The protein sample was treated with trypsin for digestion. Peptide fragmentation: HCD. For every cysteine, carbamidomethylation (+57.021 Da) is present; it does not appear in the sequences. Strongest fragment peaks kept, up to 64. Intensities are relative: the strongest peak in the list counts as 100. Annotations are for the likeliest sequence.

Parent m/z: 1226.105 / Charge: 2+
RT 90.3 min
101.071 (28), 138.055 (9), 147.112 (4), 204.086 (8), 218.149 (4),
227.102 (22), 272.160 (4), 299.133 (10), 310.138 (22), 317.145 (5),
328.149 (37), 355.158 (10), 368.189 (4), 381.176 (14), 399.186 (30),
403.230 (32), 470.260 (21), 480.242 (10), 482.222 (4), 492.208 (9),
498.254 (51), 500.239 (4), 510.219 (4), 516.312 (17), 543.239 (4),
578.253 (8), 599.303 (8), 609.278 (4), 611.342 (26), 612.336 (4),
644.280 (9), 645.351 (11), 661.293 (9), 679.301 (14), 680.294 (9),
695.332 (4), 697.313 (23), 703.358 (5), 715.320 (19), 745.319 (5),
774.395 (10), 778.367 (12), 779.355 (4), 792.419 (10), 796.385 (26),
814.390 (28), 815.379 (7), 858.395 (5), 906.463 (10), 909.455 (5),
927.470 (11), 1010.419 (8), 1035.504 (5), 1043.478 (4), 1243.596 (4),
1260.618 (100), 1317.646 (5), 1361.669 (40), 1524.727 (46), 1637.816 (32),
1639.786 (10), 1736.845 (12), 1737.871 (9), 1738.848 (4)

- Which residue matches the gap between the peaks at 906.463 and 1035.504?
  The gap equals 129.041 and corresponds to glutamate (E), which has a residue mass of 129.043.

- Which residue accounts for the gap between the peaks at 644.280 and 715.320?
  Gap 71.040: alanine (A), residue mass 71.037.

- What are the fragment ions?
    101.071 imm(Q)
  147.112 y1
  218.149 y2
  227.102 int(PE)
  272.160 int(TAV)
  299.133 b3-H2O
  310.138 int(PET-H2O)
  317.145 b3
  328.149 int(PET)
  355.158 int(QPE)
  399.186 int(PETA)
  403.230 y4
  498.254 int(PETAV)
  516.312 y5
  543.239 b5
  644.280 b6
  645.351 y6
  697.313 b7-H2O
  715.320 b7
  792.419 y7
  796.385 b8-H2O
  814.390 b8
  906.463 y8
  909.455 b9-H2O
  927.470 b9
  1035.504 y9
  1243.596 y11-NH3
  1260.618 y11
  1361.669 y12
  1524.727 y13
  1637.816 y14

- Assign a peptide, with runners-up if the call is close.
  TSQPETAVIYTPQENFEIGQAK
Confidence in the match: 99%

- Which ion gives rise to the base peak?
  The ion y11 gives the peak at m/z 1260.618; it corresponds to the last 11 residues (PQENFEIGQAK), charge 1+.

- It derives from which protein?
  Transketolase-like protein 2 (TKTL2, Q9H0I9), residues 476 to 497.

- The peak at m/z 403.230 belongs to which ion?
  For m/z 403.230, the assignment is y4: the last 4 residues (GQAK), charge 1+.